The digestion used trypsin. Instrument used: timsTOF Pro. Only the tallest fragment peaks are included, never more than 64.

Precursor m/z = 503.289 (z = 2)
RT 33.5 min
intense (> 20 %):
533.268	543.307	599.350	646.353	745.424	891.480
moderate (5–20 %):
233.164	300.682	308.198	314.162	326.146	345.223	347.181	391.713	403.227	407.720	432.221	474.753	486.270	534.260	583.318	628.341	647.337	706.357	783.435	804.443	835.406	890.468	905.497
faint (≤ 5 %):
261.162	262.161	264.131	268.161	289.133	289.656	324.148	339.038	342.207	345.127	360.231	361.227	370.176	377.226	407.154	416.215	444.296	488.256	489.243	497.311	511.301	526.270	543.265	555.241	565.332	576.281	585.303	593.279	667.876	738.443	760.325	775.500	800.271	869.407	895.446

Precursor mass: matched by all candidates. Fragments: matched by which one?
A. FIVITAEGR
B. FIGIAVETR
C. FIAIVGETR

A.

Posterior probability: 0.99
Interpreted peaks:
- 233.164: a2
- 261.162: b2
- 360.231: b3
- 432.221: y4
- 533.268: y5
- 628.341: y6-H2O
- 646.353: y6
- 745.424: y7